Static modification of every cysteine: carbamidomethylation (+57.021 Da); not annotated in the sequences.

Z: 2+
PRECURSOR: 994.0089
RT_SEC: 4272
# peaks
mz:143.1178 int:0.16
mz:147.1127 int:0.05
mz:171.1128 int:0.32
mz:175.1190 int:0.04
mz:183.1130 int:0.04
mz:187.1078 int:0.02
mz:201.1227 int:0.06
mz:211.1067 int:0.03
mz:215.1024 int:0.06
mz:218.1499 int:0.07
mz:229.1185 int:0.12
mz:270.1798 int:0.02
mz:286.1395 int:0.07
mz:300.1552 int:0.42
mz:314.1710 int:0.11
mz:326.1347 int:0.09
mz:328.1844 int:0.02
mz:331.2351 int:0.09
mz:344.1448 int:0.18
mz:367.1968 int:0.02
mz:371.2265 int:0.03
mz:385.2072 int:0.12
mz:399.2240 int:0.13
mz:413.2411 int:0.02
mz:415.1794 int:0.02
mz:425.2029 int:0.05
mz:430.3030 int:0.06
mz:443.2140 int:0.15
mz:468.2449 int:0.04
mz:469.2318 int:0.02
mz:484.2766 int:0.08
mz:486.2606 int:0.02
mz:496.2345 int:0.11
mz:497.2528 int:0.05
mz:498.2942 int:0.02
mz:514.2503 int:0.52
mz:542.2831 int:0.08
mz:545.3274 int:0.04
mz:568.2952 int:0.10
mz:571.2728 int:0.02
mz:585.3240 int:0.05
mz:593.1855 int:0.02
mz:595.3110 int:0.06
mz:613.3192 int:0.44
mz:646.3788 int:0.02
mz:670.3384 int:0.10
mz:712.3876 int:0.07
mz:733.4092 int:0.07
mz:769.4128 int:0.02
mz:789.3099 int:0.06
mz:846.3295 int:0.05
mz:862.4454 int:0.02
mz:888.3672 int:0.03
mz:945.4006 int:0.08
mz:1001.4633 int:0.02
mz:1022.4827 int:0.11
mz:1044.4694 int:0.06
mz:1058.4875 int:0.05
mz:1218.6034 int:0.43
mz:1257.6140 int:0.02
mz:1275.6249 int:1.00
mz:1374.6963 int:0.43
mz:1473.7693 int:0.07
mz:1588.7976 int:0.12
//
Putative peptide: AVEVDVVGPVCESTDVLAK (prob. 99%)
PTMs: only the fixed ones
Molecular formula: C85H143N21O31S
Precursor error: +2.7 ppm
Bonds covered: 16 of 18
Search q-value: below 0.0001
Neutral mass: 1986.003 Da
Residues the ladder does not order: A1-V2, P9-V10
Matched peaks: 143.1178 -> a2 | 147.1127 -> y1 | 171.1128 -> b2 | 187.1078 -> internal-VD-28 | 201.1227 -> y2-17 | 211.1067 -> internal-VE-18 | 215.1024 -> internal-VD | 218.1499 -> y2 | 229.1185 -> internal-VE | 300.1552 -> b3 | 314.1710 -> internal-VDV | 326.1347 -> internal-EVD-18 | 328.1844 -> internal-VEV | 331.2351 -> y3 | 344.1448 -> internal-EVD | 371.2265 -> a4 | 399.2240 -> b4 | 413.2411 -> internal-VDVV | 430.3030 -> y4 | 443.2140 -> internal-VEVD | 514.2503 -> b5 | 545.3274 -> y5 | 585.3240 -> a6 | 595.3110 -> b6-18 | 613.3192 -> b6 | 646.3788 -> y6 | 712.3876 -> b7 | 733.4092 -> y7 | 769.4128 -> b8 | 862.4454 -> y8 | 1022.4827 -> y9 | 1218.6034 -> y11 | 1257.6140 -> y12-18 | 1275.6249 -> y12 | 1374.6963 -> y13 | 1473.7693 -> y14 | 1588.7976 -> y15

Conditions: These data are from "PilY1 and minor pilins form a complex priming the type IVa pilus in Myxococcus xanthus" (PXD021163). Species sampled: Myxococcus xanthus DK 1622. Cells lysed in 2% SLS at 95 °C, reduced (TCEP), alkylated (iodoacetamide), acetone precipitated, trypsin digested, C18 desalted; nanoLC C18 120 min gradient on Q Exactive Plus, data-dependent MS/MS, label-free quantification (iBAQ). Conditions of this sample: strain: DK1622 derivative. Peptides were produced with trypsin as the protease.